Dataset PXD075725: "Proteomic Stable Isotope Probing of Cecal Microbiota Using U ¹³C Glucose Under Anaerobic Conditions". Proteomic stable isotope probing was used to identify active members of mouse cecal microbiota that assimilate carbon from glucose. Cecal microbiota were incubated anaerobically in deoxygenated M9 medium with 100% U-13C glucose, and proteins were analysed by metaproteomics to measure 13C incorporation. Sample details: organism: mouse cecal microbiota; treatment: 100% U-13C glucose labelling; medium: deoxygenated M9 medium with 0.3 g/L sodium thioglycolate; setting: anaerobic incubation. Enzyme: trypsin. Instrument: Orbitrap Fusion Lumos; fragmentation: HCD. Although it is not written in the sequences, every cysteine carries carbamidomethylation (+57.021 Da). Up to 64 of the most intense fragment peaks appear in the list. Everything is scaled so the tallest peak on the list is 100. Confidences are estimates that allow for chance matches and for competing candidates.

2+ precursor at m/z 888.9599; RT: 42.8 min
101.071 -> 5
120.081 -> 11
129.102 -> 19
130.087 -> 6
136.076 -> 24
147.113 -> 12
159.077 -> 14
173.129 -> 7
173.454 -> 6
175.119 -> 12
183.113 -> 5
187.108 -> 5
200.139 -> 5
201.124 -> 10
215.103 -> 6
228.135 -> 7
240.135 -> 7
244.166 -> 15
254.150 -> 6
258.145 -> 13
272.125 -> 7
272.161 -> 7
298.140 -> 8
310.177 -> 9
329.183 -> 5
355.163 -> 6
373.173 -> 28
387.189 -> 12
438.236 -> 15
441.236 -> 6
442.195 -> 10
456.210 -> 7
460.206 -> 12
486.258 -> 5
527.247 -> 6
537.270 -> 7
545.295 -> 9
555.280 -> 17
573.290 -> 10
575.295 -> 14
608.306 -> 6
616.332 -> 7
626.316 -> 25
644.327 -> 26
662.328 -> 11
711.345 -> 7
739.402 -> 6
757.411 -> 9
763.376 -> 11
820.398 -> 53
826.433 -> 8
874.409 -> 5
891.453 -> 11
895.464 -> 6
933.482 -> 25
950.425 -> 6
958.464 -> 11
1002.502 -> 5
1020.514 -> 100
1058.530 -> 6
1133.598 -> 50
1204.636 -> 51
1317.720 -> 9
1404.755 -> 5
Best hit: TGVDSLAISIGTSHGAYK - 0.99
Elemental formula: C77H125N21O27
Bond coverage: 15 of 17
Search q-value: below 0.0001
Measured neutral mass: 1775.905 Da
Peak annotations: y10 = 1020.514, y8 = 820.398, y12 = 1204.636, y11 = 1133.598, b4 = 373.173, b7 = 644.327, y9 = 933.482, b7-18 = 626.316, imm. Y = 136.076, y1-18 = 129.102, b6-18 = 555.280, y4 = 438.236, b2 = 159.077, y5 = 575.295, b3 = 258.145, y1 = 147.113, b5 = 460.206, internal DSLA = 387.189, y6 = 662.328, y7 = 763.376, b6 = 573.290, b5-18 = 442.195, internal SL = 201.124, a6 = 545.295, y2 = 310.177, b8 = 757.411, y13 = 1317.720, b9-18 = 826.433, a7 = 616.332, b3-18 = 240.135, internal SL-28 = 173.129, internal GVD = 272.125, internal SLA = 272.161, internal SLA-18 = 254.150, b8-18 = 739.402, y1-17 = 130.087, internal VD = 215.103, b4-18 = 355.163, y10-18 = 1002.502, internal VD-28 = 187.108, y14 = 1404.755, internal SL-18 = 183.113